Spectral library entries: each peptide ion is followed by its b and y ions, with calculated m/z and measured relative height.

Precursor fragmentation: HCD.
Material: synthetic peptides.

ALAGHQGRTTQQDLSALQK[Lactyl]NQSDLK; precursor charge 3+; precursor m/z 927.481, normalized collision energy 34
[1032.532, 299] <y8>
[625.323, 271] <b12²⁺>
[375.224, 212] <y3>
[313.187, 1000] <b4>
[260.197, 734] <y2>
[256.166, 733] <b3>
[185.128, 184] <b2>
[147.113, 935] <y1>

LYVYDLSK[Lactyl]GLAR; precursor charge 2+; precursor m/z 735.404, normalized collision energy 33
[1356.716, 66] <y11>
[1193.652, 611] <y10>
[1094.584, 1000] <y9>
[931.521, 562] <y8>
[816.494, 458] <y7>
[703.410, 343] <y6>
[654.313, 12] <b5>
[616.378, 106] <y5>
[547.796, 7] <y9²⁺>
[539.286, 5] <b4>
[416.262, 158] <y4>
[408.751, 11] <y7²⁺>
[376.223, 100] <b3>
[359.240, 20] <y3>
[277.155, 735] <b2>
[246.156, 63] <y2>
[175.119, 110] <y1>

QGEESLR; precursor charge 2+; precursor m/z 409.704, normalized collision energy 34
[633.320, 483] <y5>
[504.278, 403] <y4>
[375.235, 96] <y3>
[288.203, 114] <y2>
[186.087, 1000] <b2>
[175.119, 991] <y1>

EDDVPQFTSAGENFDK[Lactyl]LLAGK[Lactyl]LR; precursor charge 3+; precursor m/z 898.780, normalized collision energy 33
[1863.981, 14] <y16>
[1762.933, 28] <y15>
[1675.901, 35] <y14>
[1604.864, 74] <y13>
[1547.843, 18] <y12>
[1537.644, 12] <b14>
[1418.800, 68] <y11>
[1390.576, 10] <b13>
[1304.757, 101] <y10>
[1276.533, 17] <b12>
[1157.689, 234] <y9>
[1118.584, 59] <y19²⁺>
[1090.469, 32] <b10>
[1042.662, 195] <y8>
[1019.432, 19] <b9>
[932.400, 98] <b8>
[842.546, 459] <y7>
[831.352, 42] <b7>
[729.462, 872] <y6>
[684.284, 25] <b6>
[616.378, 1000] <y5>
[556.225, 8] <b5>
[545.341, 879] <y4>
[521.835, 9] <y8²⁺>
[488.319, 86] <y3>
[459.172, 88] <b4>
[360.104, 395] <b3>
[288.203, 154] <y2>
[245.077, 18] <b2>
[175.119, 191] <y1>

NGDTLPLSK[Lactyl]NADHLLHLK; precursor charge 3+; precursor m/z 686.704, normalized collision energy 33
[1557.875, 78] <y13>
[1460.822, 38] <y12>
[1347.738, 145] <y11>
[1260.706, 80] <y10>
[1060.590, 138] <y9>
[946.547, 67] <y8>
[875.510, 59] <y7>
[835.983, 66] <y14²⁺>
[798.399, 47] <b8>
[779.441, 1000] <y13²⁺>
[760.483, 158] <y6>
[730.915, 117] <y12²⁺>
[674.373, 280] <y11²⁺>
[630.857, 53] <y10²⁺>
[623.424, 46] <y5>
[510.340, 99] <y4>
[501.230, 40] <b5>
[397.256, 218] <y3>
[388.146, 152] <b4>
[287.099, 150] <b3>
[260.197, 160] <y2>
[172.072, 277] <b2>
[147.113, 170] <y1>

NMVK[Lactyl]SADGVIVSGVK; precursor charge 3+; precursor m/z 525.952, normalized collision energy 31
[1031.573, 41] <y11>
[974.461, 41] <b9>
[944.541, 10] <y10>
[875.393, 20] <b8>
[873.504, 131] <y9>
[758.477, 208] <y8>
[731.403, 51] <y14²⁺>
[703.344, 17] <b6>
[701.456, 66] <y7>
[665.882, 14] <y13²⁺>
[665.837, 70] <b13²⁺>
[602.387, 914] <y6>
[545.275, 167] <b4>
[516.290, 66] <y11²⁺>
[489.303, 596] <y5>
[438.200, 16] <b8²⁺>
[409.689, 79] <b7²⁺>
[390.235, 578] <y4>
[352.176, 63] <b6²⁺>
[351.231, 11] <y7²⁺>
[345.159, 94] <b3>
[303.203, 39] <y3>
[301.697, 71] <y6²⁺>
[246.181, 115] <y2>
[246.091, 228] <b2>
[152.105, 16] <y3²⁺>
[147.113, 1000] <y1>

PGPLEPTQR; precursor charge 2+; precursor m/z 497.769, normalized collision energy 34
[897.479, 622] <y8>
[840.457, 229] <y7>
[743.405, 341] <y6>
[630.321, 520] <y5>
[501.278, 1000] <y4>
[494.261, 60] <b5>
[449.243, 48] <y8²⁺>
[420.732, 285] <y7²⁺>
[404.225, 24] <y3>
[365.218, 53] <b4>
[303.178, 16] <y2>
[252.134, 64] <b3>
[251.143, 12] <y4²⁺>
[175.119, 182] <y1>
[155.081, 250] <b2>

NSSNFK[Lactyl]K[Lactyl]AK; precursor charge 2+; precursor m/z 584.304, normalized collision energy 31
[1053.557, 125] <y8>
[1021.495, 2] <b8>
[966.525, 890] <y7>
[879.493, 604] <y6>
[765.451, 641] <y5>
[750.342, 30] <b6>
[618.382, 798] <y4>
[550.226, 95] <b5>
[527.282, 27] <y8²⁺>
[511.251, 1] <b8²⁺>
[483.766, 32] <y7²⁺>
[440.250, 72] <y6²⁺>
[418.266, 783] <y3>
[403.157, 28] <b4>
[383.229, 123] <y5²⁺>
[309.695, 4] <y4²⁺>
[289.114, 103] <b3>
[218.150, 546] <y2>
[202.082, 1000] <b2>
[147.113, 499] <y1>

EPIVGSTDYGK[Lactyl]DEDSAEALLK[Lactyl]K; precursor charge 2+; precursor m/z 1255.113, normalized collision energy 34
[1547.780, 384] <y13>
[1290.642, 561] <y11>
[931.546, 289] <y8>
[644.434, 250] <y5>
[460.313, 546] <y3>
[347.229, 1000] <y2>
[227.103, 244] <b2>

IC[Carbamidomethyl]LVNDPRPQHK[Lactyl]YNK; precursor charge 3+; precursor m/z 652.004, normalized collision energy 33
[1239.659, 121] <y9>
[1065.551, 13] <b9>
[986.505, 52] <y7>
[840.944, 174] <y13²⁺>
[784.402, 94] <y12²⁺>
[761.394, 26] <y5>
[734.868, 53] <y11²⁺>
[624.335, 52] <y4>
[620.333, 1000] <y9²⁺>
[533.279, 11] <b9²⁺>
[424.219, 78] <y3>
[261.156, 81] <y2>
[147.113, 67] <y1>